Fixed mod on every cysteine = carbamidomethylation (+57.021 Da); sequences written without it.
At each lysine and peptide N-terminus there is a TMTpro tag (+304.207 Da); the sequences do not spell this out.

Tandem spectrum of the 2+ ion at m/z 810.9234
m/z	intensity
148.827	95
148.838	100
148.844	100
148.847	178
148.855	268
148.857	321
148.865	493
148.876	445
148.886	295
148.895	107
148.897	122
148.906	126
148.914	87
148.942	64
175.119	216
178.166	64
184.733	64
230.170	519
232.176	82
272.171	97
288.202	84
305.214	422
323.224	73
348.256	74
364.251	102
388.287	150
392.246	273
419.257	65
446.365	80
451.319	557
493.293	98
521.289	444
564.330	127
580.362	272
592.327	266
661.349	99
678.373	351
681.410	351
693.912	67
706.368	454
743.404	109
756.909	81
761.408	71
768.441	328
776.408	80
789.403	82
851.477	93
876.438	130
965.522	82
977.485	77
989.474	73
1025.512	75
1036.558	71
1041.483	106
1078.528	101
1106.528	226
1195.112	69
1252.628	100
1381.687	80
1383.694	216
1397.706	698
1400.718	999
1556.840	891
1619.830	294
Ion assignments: y1 = 451.319, y2 = 580.362, y3 = 681.410, y4 = 768.441, b1 = 392.246, b2 = 521.289, b3 = 592.327, b4 = 706.368, b7 = 1041.483, y5-CH4SO = 851.477, y6-CH4SO = 965.522, y7-CH4SO = 1036.558, b5-CH4SO = 789.403, b6-CH4SO = 876.438, b7-CH4SO = 977.485, b8-CH4SO = 1106.528, a1 = 364.251, a2 = 493.293, a3 = 564.330, a4 = 678.373, intact tag = 305.214
Best candidate: SEANM[Oxidation]STEK (99%)
Modified residues: oxidation on M5
Calculated monoisotopic mass: 1619.8322 Da
Error: +0.0 ppm
Matched intensity: 37%
Backbone bonds with an ion: 8 of 8
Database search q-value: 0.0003
Residues the ladder does not order: none

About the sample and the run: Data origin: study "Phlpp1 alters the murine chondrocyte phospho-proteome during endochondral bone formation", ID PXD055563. Biological source: Mus musculus. Sample details: material: chondrocytes; extract: total protein (unenriched); fraction: 06. The peptides result from digestion with trypsin. These spectra were measured on Orbitrap Fusion Lumos.